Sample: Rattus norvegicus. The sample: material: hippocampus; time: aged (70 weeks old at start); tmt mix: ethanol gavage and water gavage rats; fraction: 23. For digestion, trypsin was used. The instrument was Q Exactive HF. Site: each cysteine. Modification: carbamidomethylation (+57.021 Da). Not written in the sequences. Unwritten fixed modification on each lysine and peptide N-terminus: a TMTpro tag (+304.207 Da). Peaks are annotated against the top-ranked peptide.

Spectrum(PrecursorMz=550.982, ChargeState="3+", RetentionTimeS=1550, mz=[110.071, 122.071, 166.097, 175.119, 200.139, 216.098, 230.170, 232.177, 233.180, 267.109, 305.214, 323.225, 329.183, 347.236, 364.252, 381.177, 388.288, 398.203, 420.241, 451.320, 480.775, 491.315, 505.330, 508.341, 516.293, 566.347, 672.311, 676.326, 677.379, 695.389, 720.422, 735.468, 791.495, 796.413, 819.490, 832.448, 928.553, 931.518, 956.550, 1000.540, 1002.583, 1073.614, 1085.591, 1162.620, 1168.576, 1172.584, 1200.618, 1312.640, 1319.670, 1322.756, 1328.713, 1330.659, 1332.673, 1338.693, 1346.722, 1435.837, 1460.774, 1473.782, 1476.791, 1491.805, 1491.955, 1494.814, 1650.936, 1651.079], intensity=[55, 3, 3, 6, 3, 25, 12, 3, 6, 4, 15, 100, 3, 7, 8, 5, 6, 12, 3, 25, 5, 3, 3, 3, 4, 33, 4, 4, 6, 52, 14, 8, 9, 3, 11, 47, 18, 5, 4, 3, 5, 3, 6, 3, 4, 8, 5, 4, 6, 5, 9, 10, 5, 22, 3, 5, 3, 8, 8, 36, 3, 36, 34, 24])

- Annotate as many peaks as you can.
  451.320  y1
566.347  y2
695.389  y3
832.448  y4
931.518  y5
720.422  b4
819.490  b5
956.550  b6
1085.591  b7
1200.618  b8
677.379  y3-H2O
1000.540  y6-H2O
791.495  a5
928.553  a6
1650.936  p
110.071  imm H
305.214  cleaved tag

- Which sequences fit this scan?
  TNLSVHEDK
How sure: secure, 99%